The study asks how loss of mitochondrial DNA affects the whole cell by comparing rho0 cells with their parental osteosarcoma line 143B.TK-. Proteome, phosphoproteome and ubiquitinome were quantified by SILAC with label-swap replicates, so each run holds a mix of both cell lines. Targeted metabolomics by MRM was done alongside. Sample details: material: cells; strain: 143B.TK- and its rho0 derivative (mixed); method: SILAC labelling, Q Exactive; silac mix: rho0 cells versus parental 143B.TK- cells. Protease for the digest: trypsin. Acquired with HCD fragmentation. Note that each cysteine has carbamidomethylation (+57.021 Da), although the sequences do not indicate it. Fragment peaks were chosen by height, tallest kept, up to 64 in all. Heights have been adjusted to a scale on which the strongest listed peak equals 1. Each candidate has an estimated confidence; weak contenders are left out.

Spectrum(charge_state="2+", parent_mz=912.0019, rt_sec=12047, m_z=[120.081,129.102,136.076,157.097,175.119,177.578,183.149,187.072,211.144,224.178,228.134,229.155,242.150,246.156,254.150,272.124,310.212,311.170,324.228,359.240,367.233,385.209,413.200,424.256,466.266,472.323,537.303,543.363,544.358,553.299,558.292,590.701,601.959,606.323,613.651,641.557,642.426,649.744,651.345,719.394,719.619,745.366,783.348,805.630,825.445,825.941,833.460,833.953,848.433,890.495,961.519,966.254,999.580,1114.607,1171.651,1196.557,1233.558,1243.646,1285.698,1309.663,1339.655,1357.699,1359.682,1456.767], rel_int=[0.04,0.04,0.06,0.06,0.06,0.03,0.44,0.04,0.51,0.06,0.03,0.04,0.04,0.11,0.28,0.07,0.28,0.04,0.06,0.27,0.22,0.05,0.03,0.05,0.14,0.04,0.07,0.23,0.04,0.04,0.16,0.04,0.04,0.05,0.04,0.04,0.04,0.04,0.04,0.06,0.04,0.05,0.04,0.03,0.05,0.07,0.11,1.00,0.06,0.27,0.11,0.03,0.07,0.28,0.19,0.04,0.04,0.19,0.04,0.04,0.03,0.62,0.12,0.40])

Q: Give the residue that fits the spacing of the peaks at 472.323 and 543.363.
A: A gap of 71.040 fits alanine (A), residue mass 71.037.

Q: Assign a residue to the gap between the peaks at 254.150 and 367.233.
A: The gap is 113.083, which matches leucine or isoleucine (L/I), residue mass 113.084.

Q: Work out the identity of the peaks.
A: {"175.119": "y1", "246.156": "y2", "359.240": "y3", "472.323": "y4", "543.363": "y5", "642.426": "y6", "999.580": "y9", "1114.607": "y10", "1243.646": "y11", "1357.699": "y12", "1456.767": "y13", "833.953": "y15++", "157.097": "b1", "254.150": "b2", "367.233": "b3", "825.445": "y15-NH3++", "129.102": "a1", "183.149": "internal PI-CO", "211.144": "internal PI", "310.212": "internal PIV", "424.256": "internal PIVN", "553.299": "internal PIVNE", "825.941": "y15-NH3++ 13C"}

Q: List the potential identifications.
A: [Carbamyl]-LPIVNEDDELVAIIAR (99%)

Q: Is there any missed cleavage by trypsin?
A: None present.

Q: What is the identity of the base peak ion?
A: m/z 833.953 is y15++: the last 15 residues (PIVNEDDELVAIIAR), charge 2+.